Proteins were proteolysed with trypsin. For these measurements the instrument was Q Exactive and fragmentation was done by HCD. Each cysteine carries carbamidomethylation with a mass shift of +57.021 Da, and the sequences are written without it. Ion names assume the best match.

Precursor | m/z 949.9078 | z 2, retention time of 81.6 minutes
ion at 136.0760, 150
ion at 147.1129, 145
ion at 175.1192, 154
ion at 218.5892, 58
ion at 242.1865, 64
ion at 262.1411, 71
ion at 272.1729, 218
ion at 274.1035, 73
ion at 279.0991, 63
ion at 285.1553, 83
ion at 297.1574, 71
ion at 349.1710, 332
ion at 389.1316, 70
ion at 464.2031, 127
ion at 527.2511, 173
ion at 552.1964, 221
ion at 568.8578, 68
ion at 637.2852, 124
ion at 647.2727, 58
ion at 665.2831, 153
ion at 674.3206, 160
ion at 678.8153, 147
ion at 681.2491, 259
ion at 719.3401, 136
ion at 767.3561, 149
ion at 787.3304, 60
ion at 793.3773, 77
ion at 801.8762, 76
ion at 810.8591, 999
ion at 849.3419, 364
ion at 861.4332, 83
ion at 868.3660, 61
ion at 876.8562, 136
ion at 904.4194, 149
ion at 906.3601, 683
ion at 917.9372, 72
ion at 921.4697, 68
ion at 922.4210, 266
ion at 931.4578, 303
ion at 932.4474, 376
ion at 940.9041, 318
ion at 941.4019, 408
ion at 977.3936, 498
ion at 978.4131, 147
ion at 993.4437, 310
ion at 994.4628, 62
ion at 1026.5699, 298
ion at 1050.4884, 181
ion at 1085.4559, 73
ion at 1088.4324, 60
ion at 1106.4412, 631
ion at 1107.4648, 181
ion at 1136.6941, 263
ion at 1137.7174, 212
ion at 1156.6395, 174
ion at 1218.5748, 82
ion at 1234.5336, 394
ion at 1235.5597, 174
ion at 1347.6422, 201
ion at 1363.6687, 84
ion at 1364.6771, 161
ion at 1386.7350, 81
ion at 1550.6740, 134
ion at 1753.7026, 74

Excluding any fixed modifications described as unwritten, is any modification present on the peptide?
Nope.

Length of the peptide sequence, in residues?
The peptide has 18 residues.

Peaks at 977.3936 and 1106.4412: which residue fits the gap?
Difference 129.0476, in line with glutamate (E) (residue mass 129.0426).

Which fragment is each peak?
136.0760: imm(Y), 147.1129: y1, 242.1865: int LK, 262.1411: y2, 274.1035: int SGE, 279.0991: b2, 297.1574: int AGPA, 349.1710: y3, 389.1316: int DSGE, 464.2031: y4, 552.1964: b5, 637.2852: a6, 647.2727: b6-H2O, 665.2831: b6, 674.3206: y13(2+), 681.2491: y6, 767.3561: y15(2+), 793.3773: b7, 810.8591: y16(2+), 849.3419: y8, 868.3660: y17(2+), 876.8562: b17(2+), 904.4194: b8-H2O, 906.3601: y9, 922.4210: b8, 940.9041: precursor-H2O(2+), 941.4019: precursor-NH3(2+), 977.3936: y10, 993.4437: b9, 1050.4884: b10, 1088.4324: y11-H2O, 1106.4412: y11, 1218.5748: b12, 1234.5336: y12, 1347.6422: y13

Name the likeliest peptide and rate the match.
- YDSGELKEAGPAGCDSDK | 99%

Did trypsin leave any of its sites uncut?
1: after K7.

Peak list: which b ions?
b2, b5, b6, b7, b8, b9, b10, b12 and b17.